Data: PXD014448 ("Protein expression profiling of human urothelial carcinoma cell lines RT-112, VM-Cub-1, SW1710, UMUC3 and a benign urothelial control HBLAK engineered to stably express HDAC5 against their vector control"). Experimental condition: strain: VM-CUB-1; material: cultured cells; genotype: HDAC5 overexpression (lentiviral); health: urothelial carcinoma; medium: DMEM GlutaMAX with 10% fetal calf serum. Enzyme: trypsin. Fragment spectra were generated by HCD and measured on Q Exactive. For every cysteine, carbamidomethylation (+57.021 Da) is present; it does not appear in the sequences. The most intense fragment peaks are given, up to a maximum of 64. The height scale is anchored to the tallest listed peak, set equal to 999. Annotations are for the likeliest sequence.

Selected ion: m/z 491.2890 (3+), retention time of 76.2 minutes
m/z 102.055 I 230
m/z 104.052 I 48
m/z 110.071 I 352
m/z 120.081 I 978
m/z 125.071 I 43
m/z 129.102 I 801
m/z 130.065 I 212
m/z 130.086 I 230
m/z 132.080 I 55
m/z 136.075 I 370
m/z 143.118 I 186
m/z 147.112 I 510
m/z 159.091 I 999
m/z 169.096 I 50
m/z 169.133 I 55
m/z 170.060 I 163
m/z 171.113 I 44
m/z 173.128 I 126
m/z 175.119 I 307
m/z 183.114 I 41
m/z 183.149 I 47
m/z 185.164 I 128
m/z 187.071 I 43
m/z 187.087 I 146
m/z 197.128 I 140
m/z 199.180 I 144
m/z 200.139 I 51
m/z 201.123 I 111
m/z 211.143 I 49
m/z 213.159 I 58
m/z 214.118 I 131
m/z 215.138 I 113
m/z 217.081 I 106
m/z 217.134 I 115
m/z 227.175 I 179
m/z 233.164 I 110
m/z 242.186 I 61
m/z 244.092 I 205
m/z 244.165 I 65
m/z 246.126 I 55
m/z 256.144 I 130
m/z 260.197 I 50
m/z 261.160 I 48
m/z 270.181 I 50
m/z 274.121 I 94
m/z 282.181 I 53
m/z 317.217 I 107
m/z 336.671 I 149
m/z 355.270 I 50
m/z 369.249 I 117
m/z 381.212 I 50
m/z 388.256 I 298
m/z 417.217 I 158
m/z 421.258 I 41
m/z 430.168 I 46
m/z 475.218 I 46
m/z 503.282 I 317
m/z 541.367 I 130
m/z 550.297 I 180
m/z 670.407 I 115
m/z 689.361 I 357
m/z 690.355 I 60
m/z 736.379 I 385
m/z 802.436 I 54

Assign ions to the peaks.
147.112 [y(1) +K]; 260.197 [y(2) +I]; 317.217 [y(3) +G]; 388.256 [y(4) +A]; 503.282 [y(5) +D]; 689.361 [y(6) +W]; 802.436 [y(7) +L]; 242.186 [b(2) +LK]; 355.270 [b(3) +L]; 541.367 [b(5) +VS]; 670.407 [b(6) +E]; 129.102 [y(1)-H2O]; 130.086 [y(1)-NH3]; 336.671 [y(6)-NH3++]; 550.297 [y(10)-H2O++]; 169.133 [b(3)-H2O++]; 244.092 [internal DAG]; 430.168 [internal WDAG]; 102.055 [imm. E]; 159.091 [imm. W]

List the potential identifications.
LKLVSELWDAGIK
P(correct): 0.99

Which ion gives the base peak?
The m/z 159.091 peak is imm. W, meaning the immonium ion of tryptophan.

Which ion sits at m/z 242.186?
The peak at m/z 242.186 is assigned to b(2), which represents the first 2 residues (LK), charge 1+.

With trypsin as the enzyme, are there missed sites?
1 skipped, after K2.